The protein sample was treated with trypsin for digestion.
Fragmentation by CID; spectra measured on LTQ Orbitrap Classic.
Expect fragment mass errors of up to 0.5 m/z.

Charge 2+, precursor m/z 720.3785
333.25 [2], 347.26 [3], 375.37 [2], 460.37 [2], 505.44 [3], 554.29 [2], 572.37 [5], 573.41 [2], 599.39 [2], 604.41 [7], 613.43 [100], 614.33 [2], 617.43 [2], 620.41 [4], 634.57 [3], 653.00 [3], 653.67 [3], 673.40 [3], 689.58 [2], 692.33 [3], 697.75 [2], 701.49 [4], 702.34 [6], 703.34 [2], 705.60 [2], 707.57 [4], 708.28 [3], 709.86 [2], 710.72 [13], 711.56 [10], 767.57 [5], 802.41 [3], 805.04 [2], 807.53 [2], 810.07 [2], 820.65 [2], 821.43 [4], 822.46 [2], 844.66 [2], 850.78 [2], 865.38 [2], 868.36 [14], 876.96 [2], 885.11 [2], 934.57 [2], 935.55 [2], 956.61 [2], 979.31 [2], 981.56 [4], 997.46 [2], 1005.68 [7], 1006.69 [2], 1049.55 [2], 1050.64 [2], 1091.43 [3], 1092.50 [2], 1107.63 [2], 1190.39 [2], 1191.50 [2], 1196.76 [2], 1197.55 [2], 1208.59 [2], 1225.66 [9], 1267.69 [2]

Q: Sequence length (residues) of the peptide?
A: Peptide length = 13 residues.

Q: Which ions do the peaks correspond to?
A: {"y5": 505.44, "b5": 572.37, "b5 iso1": 573.41, "y11++": 613.43, "y6": 620.41, "b6": 673.40, "y7": 767.57, "b7-H2O": 802.41, "b7": 820.65, "y8": 868.36, "b8": 935.55, "y9": 981.56, "y11": 1225.66}

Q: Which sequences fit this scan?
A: {"TLPFITFDTATGR": "very high, 99%"}

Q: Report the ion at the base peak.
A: m/z: 613.43 | Ion: y11++ | Description: the last 11 residues (PFITFDTATGR), charge 2+

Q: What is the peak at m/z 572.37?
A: m/z 572.37 represents b5, namely the first 5 residues (TLPFI), charge 1+.